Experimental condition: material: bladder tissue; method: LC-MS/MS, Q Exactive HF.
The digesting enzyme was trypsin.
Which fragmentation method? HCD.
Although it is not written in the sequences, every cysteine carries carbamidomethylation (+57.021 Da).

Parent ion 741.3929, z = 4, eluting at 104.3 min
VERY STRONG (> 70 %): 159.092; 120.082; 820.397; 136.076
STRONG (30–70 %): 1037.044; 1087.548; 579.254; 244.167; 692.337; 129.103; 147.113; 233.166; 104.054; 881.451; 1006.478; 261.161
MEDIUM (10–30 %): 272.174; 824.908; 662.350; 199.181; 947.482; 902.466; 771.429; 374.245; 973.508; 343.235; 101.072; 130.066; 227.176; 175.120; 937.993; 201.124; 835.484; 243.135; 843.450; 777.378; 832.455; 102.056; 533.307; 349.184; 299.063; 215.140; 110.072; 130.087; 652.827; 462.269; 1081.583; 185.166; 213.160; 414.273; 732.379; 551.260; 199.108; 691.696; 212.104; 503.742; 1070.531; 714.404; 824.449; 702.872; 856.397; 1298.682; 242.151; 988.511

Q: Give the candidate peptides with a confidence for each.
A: FLLVGQTMPTLLDEDLTKDGIEALSSR
How sure: confident, 99%

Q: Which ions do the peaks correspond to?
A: imm. F 120.082 | y19 2+ 1037.044 | a2 233.166 | imm. M 104.054 | y16 2+ 881.451 | b2 261.161 | y15 2+ 824.908 | y6 662.350 | y9 947.482 | b3 374.245 | int LTK 343.235 | imm. Q 101.072 | y1 175.120 | y17 2+ 937.993 | y8 832.455 | imm. E 102.056 | y5 533.307 | y3 349.184 | y4 462.269 | y19 3+ 691.696 | y13 2+ 702.872 | b24-H2O 2+ 1298.682 | y18 2+ 988.511

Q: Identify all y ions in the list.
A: y1, y3, y4, y5, y6, y8, y9, y13, y15, y16, y17, y18 and y19.

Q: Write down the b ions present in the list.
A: b2 and b3.

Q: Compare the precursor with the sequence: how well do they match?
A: m/z calculated: 741.3915. Resulting error: +1.9 ppm.

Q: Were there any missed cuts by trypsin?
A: 1, on the C-terminal side of K18.